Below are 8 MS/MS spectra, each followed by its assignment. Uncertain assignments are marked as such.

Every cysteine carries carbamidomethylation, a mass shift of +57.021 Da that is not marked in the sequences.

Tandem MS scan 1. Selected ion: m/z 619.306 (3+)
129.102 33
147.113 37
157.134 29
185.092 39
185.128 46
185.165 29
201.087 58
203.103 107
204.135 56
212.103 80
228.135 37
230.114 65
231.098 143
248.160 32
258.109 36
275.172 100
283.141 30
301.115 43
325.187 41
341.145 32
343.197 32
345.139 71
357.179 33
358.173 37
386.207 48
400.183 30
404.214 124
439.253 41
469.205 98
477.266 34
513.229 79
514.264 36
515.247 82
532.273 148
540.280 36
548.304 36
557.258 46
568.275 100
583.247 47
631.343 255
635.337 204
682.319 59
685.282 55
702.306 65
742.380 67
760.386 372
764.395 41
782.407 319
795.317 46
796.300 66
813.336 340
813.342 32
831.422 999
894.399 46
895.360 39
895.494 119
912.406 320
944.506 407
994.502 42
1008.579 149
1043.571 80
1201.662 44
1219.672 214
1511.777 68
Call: TENPAN(deam)GQVIAEVQEAGK
Est. probability: 0.95
Theoretical neutral mass: 1854.8959 Da
Protein's organism: Trichoplusia ni
Fragment assignments: 129.102 (y1-18), 147.113 (y1), 157.134 (internal-IA-28), 185.128 (internal-IA), 201.087 (internal-AE), 203.103 (a2), 204.135 (y2), 212.103 (internal-NP), 228.135 (internal-QV), 230.114 (internal-QE-28), 231.098 (b2), 258.109 (internal-QE), 275.172 (y3), 283.141 (internal-NPA), 301.115 (internal-N(deam)GQ), 341.145 (internal-ENP), 345.139 (b3), 357.179 (internal-EVQ), 386.207 (y4-18), 400.183 (internal-N(deam)GQV), 404.214 (y4), 469.205 (internal-PAN(deam)GQ), 513.229 (b5), 514.264 (y5-18), 515.247 (y5-17), 532.273 (y5), 568.275 (internal-PAN(deam)GQV), 631.343 (y6), 685.282 (b7), 742.380 (y7-18), 760.386 (y7), 813.336 (b8), 831.422 (y8), 894.399 (b9-18), 912.406 (b9), 944.506 (y9), 1043.571 (y10), 1511.777 (y15)

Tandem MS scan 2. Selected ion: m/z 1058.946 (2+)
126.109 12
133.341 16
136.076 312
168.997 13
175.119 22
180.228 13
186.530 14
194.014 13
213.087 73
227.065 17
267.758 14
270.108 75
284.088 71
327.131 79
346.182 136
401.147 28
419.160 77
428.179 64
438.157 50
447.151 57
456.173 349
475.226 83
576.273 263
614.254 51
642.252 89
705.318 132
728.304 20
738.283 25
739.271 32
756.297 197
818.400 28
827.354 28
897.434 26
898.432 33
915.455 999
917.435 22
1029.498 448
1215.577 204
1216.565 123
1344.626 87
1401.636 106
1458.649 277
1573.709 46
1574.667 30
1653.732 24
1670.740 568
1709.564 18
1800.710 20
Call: EN(-nh3)GYPDGGEWNPLETEGNR
Est. probability: 0.70
Fragment assignments: 136.076 (Y immonium), 175.119 (y1), 213.087 (internal-PD), 227.065 (b2), 270.108 (internal-PDG), 284.088 (b3), 327.131 (internal-PDGG), 346.182 (y3), 447.151 (b4), 456.173 (internal-PDGGE), 475.226 (y4), 576.273 (y5), 642.252 (internal-PDGGEW), 705.318 (y6), 818.400 (y7), 827.354 (y15-17^2), 897.434 (y8-18), 898.432 (y8-17), 915.455 (y8), 1029.498 (y9), 1215.577 (y10), 1344.626 (y11), 1401.636 (y12), 1458.649 (y13), 1653.732 (y15-17), 1670.740 (y15)

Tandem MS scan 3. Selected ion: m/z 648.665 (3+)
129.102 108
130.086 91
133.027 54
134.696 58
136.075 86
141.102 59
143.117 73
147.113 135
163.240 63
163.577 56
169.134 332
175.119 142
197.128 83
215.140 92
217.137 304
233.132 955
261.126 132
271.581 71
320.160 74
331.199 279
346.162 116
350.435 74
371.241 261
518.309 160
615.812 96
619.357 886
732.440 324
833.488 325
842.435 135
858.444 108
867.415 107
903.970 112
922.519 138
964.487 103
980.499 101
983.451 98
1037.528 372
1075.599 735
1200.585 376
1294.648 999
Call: M(ox)INENHINQTITFPVR via the M+1 peak
Est. probability: 0.98
Theoretical neutral mass: 1941.9731 Da
Protein's organism: Trichoplusia ni
Fragment assignments: 175.119 (y1), 197.128 (b2-64), 215.140 (internal-TI), 233.132 (a2), 261.126 (b2), 371.241 (y3), 518.309 (y4), 619.357 (y5), 732.440 (y6), 833.488 (y7), 1075.599 (y9)

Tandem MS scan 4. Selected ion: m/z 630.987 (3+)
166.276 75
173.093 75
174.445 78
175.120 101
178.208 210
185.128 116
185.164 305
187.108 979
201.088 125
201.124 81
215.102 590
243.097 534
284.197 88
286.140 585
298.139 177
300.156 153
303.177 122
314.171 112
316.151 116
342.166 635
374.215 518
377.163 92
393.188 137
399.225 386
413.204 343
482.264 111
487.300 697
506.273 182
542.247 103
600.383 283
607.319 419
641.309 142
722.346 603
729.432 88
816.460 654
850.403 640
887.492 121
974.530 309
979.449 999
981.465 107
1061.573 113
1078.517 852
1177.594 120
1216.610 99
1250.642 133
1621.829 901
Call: DVALVDTVVEQDTLW(diox)R
Est. probability: 0.90
Theoretical neutral mass: 1889.9371 Da
Fragment assignments: 175.120 (y1), 185.128 (internal-AL), 187.108 (a2), 201.124 (internal-TV), 215.102 (b2), 284.197 (internal-VAL), 286.140 (b3), 298.139 (internal-VDT-18), 316.151 (internal-VDT), 393.188 (y2), 399.225 (b4), 506.273 (y3), 607.319 (y4), 722.346 (y5), 850.403 (y6), 979.449 (y7), 1078.517 (y8), 1177.594 (y9)

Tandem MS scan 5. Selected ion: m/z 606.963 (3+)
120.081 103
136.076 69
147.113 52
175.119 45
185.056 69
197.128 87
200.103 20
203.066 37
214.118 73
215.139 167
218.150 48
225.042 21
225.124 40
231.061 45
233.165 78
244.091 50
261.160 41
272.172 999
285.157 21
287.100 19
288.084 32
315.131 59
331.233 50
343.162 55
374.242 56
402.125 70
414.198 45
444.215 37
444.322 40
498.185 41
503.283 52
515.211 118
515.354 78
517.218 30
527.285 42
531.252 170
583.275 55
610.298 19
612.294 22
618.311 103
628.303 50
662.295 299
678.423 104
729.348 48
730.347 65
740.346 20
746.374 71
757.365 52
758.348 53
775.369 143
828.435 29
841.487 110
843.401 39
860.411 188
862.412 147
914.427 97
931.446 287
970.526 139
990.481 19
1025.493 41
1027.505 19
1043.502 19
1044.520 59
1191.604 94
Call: VNEALTEAQSLMSGDPR via the M+1 peak
Est. probability: 0.99
Theoretical neutral mass: 1816.8625 Da
Protein's organism: Trichoplusia ni
Fragment assignments: 175.119 (y1), 197.128 (internal-LT-18), 200.103 (internal-AQ), 214.118 (b2), 215.139 (internal-LT), 244.091 (internal-NE), 272.172 (y2), 315.131 (internal-NEA), 343.162 (b3), 414.198 (b4), 444.215 (y4), 527.285 (b5), 531.252 (y5), 662.295 (y6), 729.348 (y14-18^2), 740.346 (b7-17), 757.365 (b7), 758.348 (y7-17), 775.369 (y7), 862.412 (y8), 990.481 (y9), 1025.493 (b10-18), 1043.502 (b10)
Looks chimeric with: DDGNLIFIANQDENIK, 3+, precursor 606.97. Ions: 147.113 (y1), 231.061 (b2), 288.084 (b3), 374.242 (y3), 402.125 (b4), 503.283 (y4), 515.211 (b5), 618.311 (y5), 860.411 (y7), 931.446 (y8), 1191.604 (y10)

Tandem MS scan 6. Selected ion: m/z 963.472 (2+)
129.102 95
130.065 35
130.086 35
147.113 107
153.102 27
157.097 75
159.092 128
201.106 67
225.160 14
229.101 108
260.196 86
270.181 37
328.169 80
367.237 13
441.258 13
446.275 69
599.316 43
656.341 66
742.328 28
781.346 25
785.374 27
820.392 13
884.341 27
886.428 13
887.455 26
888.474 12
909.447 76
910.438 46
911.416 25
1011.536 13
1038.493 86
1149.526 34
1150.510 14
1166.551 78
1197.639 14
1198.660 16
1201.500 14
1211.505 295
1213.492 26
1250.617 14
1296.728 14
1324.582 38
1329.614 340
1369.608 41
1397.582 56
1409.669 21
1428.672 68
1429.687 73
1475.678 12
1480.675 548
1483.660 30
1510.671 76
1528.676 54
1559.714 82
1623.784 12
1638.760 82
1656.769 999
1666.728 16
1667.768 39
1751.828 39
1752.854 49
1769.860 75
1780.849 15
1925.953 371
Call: GVLPMVYQEPAASDWLK, carrying a sodium ion in place of a proton (+21.982 Da) at an undetermined site
Est. probability: 0.90
Protein's organism: Trichoplusia ni
Fragment assignments: 129.102 (a2), 130.086 (y1-17), 147.113 (y1), 157.097 (b2), 159.092 (W immonium), 201.106 (internal-PM-28), 229.101 (internal-PM), 260.196 (y2), 270.181 (b3), 328.169 (internal-PMV), 367.237 (b4), 446.275 (y3), 820.392 (y14-17^2), 887.455 (y8), 888.474 (b8), 1038.493 (y9), 1149.526 (y10-17), 1166.551 (y10), 1329.614 (y11), 1428.672 (y12), 1429.687 (y12 M+1), 1480.675 (b14), 1559.714 (y13), 1638.760 (y14-18), 1656.769 (y14), 1666.728 (b15), 1751.828 (y15-18), 1752.854 (y15-17), 1769.860 (y15), 1925.953 (parent)

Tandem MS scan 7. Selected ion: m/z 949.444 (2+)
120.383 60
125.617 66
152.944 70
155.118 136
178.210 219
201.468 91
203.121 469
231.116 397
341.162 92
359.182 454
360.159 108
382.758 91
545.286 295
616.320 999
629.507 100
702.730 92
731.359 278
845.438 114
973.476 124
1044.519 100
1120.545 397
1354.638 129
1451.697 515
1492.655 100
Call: VMESPSFFELDAPAW(ox)R
Est. probability: 0.60
Lower-ranked matches: VMESPSFFELDAP(ox)AWR (prob. 0.15)
Fragment assignments (top candidate): 203.121 (a2), 231.116 (b2), 359.182 (y2-18), 360.159 (b3), 545.286 (y4), 616.320 (y5), 973.476 (y8), 1120.545 (y9), 1354.638 (y11), 1451.697 (y12)

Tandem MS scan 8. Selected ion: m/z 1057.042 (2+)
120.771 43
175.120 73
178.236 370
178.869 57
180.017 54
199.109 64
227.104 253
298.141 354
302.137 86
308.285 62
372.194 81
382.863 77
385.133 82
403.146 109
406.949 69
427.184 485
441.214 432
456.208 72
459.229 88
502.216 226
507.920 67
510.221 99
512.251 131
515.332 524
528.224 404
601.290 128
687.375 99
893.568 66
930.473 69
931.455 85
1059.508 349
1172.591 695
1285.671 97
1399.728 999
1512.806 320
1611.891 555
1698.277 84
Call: DETGVVINIIENEGN(deam)NIIR
Est. probability: 0.95
Theoretical neutral mass: 2112.0699 Da
Fragment assignments: 175.120 (y1), 385.133 (b4-18), 403.146 (b4), 502.216 (b5), 515.332 (y4), 601.290 (b6), 687.375 (y6), 930.473 (y8), 1059.508 (y9), 1172.591 (y10), 1285.671 (y11), 1399.728 (y12), 1512.806 (y13), 1611.891 (y14)

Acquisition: The study's record names Spodoptera frugiperda and Trichoplusia ni. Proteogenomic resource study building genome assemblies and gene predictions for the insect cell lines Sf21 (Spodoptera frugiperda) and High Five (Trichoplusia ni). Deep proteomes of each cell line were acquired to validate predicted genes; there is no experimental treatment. Proteolysis was carried out with trypsin. Fragments with a clear isotope pattern were recalculated as singly charged ions.